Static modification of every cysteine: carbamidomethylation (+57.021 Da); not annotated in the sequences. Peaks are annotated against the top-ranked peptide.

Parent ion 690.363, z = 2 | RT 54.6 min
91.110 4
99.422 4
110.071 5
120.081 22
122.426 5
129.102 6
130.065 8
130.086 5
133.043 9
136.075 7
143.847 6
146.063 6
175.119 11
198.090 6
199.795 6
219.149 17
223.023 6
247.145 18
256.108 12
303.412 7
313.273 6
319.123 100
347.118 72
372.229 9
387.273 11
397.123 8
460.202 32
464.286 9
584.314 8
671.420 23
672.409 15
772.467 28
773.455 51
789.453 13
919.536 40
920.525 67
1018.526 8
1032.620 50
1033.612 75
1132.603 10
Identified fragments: 120.081 is F immonium, 133.043 is a1, 175.119 is y1, 319.123 is a2, 347.118 is b2, 387.273 is y3, 460.202 is b3, 672.409 is y6, 773.455 is y7, 920.525 is y8, 1033.612 is y9
ID: CWLFTGLN[+0.9840]VLR
Confidence: 95%
Competing matches: none close
PTMs: deamidation on N8
Chemical formula: C64H98N16O16S
Calculated mass: 1378.7067 Da

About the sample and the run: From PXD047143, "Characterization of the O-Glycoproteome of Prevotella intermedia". Source organism: Prevotella intermedia ATCC 25611 = DSM 20706. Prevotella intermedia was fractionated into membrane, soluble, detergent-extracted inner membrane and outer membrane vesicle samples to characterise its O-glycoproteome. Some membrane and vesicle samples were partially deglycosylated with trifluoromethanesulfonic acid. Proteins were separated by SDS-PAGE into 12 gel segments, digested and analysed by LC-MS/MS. Sample details: strain: ATCC 25611. Peptides were generated by digestion with trypsin. Spectrometer: Orbitrap Fusion Lumos.